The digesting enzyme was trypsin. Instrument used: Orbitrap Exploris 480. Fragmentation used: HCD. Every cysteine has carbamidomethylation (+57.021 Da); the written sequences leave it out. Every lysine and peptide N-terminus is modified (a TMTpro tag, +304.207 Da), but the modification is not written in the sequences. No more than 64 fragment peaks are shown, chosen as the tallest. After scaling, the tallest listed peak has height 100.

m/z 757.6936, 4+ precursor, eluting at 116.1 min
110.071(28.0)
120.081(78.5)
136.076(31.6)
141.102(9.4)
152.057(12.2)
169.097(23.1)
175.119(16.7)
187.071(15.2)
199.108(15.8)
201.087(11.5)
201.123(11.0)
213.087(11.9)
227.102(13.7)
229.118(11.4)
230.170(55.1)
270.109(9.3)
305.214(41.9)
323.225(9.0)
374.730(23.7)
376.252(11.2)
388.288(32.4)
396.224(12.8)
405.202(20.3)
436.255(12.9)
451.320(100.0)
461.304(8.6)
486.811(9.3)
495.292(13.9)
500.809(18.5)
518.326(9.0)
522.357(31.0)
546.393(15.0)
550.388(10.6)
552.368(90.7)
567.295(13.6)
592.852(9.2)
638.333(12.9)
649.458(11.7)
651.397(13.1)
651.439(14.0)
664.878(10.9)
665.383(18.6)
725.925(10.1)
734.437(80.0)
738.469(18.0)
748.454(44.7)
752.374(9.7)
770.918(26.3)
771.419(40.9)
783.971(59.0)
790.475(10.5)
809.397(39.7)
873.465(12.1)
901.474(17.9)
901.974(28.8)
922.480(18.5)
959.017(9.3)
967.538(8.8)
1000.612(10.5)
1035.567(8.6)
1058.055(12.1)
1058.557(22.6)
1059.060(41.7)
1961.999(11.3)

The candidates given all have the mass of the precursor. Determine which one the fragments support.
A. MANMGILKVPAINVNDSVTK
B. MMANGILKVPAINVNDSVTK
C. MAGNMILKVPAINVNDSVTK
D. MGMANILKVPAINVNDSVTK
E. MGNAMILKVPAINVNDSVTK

B. Matched b and y ions: 12 for A, 14 for B, 11 for C, 11 for D and 11 for E.

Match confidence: 0.99
Peaks accounted for:
- 305.214: intact tag
- 396.224: int PAIN
- 436.255: b_1+
- 451.320: y_1+
- 495.292: int PAINV
- 552.368: y_2+
- 567.295: b_2+
- 638.333: b_3+
- 651.439: y_3+
- 725.925: b_8-NH3++
- 734.437: b_8++
- 738.469: y_4+
- 752.374: b_4+
- 783.971: b_9++
- 809.397: b_5+
- 922.480: b_6+
- 967.538: y_6+
- 1035.567: b_7+